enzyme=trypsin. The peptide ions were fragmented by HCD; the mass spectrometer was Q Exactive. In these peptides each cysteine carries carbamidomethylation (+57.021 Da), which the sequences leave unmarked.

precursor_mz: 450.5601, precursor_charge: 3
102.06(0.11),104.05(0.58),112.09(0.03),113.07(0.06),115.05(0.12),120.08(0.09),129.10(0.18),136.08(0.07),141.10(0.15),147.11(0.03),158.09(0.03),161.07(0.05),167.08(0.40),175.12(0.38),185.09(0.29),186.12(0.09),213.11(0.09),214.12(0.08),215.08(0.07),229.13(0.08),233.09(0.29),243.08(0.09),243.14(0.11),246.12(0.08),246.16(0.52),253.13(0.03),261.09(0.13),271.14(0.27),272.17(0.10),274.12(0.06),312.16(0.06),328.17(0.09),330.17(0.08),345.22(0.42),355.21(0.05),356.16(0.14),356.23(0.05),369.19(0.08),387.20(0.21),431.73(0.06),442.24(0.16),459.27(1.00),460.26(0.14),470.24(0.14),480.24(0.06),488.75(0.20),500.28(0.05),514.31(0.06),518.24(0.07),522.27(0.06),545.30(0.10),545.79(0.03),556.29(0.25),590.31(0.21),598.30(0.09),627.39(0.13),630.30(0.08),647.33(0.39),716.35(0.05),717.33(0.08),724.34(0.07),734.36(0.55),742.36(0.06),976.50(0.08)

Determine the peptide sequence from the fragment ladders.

The precursor m/z of 450.5601 at charge 3+ translates to a neutral mass of 1348.658 Da.

y series | from C-terminus | start H2O + H+ (19.018):
y1 175.12: +156.10 = R
y2 246.16: +71.04 = A
y3 345.22: +99.06 = V
y4 459.27: +114.05 = N
y5 590.31: +131.04 = M
y6 647.33: +57.02 = G
y7 734.36: +87.03 = S
y 976.50: +242.14 = possibly E + L/I, or K + N (order not shown)
End of the y ladder to MH+: 373.17 = a gap of unknown composition

The steps fix [gap 373.17][gap 242.14]SGMNVAR, where a mass stands for residues that they leave open.

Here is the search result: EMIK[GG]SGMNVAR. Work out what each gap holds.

Gap 373.17 -> EMI (373.167)
Gap 242.14 -> K[GG] (242.138)
Peptide mass: 1348.659 Da (calculated).

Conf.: 0.99
Peak labels: a1 102.06, M immonium 104.05, R-NH3 immonium 112.09, y1-NH3 158.09, y1 175.12, int NV-CO 186.12, int NV 214.12, y2-NH3 229.13, a2 233.09, b2-H2O 243.08, y2 246.16, b2 261.09, int K[GG]S-H2O 312.16, int K[GG]S 330.17, y3 345.22, b3-H2O 356.16, int IK[GG] 356.23, int K[GG]SG-H2O 369.19, int K[GG]SG 387.20, y4-NH3 442.24, y4 459.27, y8-NH3^2 480.24, y8^2 488.75, int IK[GG]SG 500.28, int K[GG]SGM 518.24, y9^2 545.30, y5 590.31, b4-H2O 598.30, y6-NH3 630.30, y6 647.33, y7-H2O 716.35, y7-NH3 717.33, y7 734.36, b6-H2O 742.36, y8 976.50